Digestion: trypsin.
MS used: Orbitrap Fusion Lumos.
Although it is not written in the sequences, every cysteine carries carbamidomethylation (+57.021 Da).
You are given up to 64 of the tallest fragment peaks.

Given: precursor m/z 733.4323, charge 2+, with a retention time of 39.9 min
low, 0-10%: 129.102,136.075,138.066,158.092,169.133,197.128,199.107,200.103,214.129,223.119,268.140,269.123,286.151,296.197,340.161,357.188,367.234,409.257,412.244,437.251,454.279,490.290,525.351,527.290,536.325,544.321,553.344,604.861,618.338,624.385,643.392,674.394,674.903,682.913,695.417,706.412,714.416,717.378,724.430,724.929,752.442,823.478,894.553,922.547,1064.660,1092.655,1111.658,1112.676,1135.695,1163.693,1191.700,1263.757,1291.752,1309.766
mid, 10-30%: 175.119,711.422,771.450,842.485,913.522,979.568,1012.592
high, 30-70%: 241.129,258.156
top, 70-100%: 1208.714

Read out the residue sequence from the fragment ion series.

The precursor appears at m/z 733.4323 with charge 2+; its neutral mass is 1464.850 Da.

y ladder from the C-terminus, baseline water + proton = 19.018:
y1 175.119: +156.101 = R
y ion 544.321: +369.202 = an unread stretch
y ion 643.392: +99.071 = V
y ion 771.450: +128.058 = perhaps Q, or A + G (order unknown)
y ion 842.485: +71.035 = A
y ion 913.522: +71.037 = A
y ion 1012.592: +99.070 = V
y ion 1111.658: +99.066 = V
y ion 1208.714: +97.056 = P
The whole peptide (MH+) lies 257.14 above the last y ion, matching perhaps E + K, or R + T (order unknown)

Beginning at a proton (1.007), read the b ions from the N-terminus:
b2 258.156: +257.149 = perhaps E + K, or R + T (order unknown)
b4 454.279: +196.123 = perhaps P + V (order unknown)
b5 553.344: +99.065 = V
b6 624.385: +71.041 = A
b7 695.417: +71.032 = A
b8 752.442: +57.025 = G
b9 823.478: +71.036 = A
b10 922.547: +99.069 = V
b11 979.568: +57.021 = G
b12 1092.655: +113.087 = L/I
b13 1163.693: +71.038 = A
b14 1291.752: +128.059 = Q
(MH+ - H2O) less the final b ion: 156.09 = R

Partial sequence: [257.149]PVVAAGAVGLAQR. Mass does not tell L from I, so L stands for either.

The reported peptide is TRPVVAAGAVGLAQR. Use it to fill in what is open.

TR accounts for the 257.149 gap (calc. 257.149).
Whole peptide: calculated 1464.852 Da, measured 1464.850.

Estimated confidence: confident, 99%
Annotated peaks: [(1208.714, "y13"), (241.129, "b2-17"), (258.156, "b2"), (175.119, "y1"), (913.522, "y10"), (1012.592, "y11"), (842.485, "y9"), (771.450, "y8"), (979.568, "b11"), (1163.693, "b13"), (1291.752, "b14"), (823.478, "b9"), (724.929, "precursor-17^2"), (724.430, "precursor-18^2"), (197.128, "int(PV)"), (296.197, "int(PVV)"), (169.133, "int(PV-28)"), (1092.655, "b12"), (922.547, "b10"), (286.151, "y2-17"), (1263.757, "a14"), (437.251, "b4-17"), (1135.695, "a13"), (357.188, "y3-17"), (682.913, "y14^2"), (894.553, "a10"), (1064.660, "a12"), (1111.658, "y12"), (412.244, "b9^2"), (367.234, "int(PVVA)"), (544.321, "y5"), (604.861, "y13^2"), (200.103, "int(AQ)"), (490.290, "b11^2"), (1191.700, "y13-17"), (158.092, "y1-17"), (752.442, "b8"), (553.344, "b5"), (695.417, "b7"), (454.279, "b4"), (525.351, "a5"), (536.325, "b5-17"), (674.394, "y14-17^2"), (624.385, "b6"), (527.290, "y5-17"), (643.392, "y6")]